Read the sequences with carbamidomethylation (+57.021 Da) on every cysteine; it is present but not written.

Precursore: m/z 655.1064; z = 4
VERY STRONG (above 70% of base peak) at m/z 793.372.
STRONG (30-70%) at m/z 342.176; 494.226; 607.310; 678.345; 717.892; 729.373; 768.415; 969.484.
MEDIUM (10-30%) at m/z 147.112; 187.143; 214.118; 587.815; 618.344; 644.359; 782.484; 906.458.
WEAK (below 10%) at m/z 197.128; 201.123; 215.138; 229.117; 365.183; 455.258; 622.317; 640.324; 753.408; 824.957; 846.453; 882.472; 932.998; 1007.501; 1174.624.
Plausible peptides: {"VPTPTGSLTDLTFIAEKEVSVDAVK": "99%"}
Modifications: none
Formula: C117H193N27O40
Calculated mass: 2616.3898 Da
Intensity explained: 37%
Backbone bonds with an ion: 12 of 24
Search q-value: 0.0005
Precursor neutral mass: 2616.396 Da
Explained peaks:
ion	m/z
y1	147.112
y6	618.344
y8	846.453
y11	1174.624
y11 2+	587.815
y12 2+	644.359
y13 2+	717.892
y14 2+	768.415
y15 2+	824.957
y16 2+	882.472
y17 2+	932.998
b2	197.128
b7	640.324
b8	753.408
b10	969.484
b7-H2O	622.317

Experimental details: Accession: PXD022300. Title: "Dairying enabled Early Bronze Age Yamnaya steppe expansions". Sample conditions: organism: Homo sapiens; material: dental calculus (ancient). The sample was digested using trypsin. Data were collected on Q Exactive HF.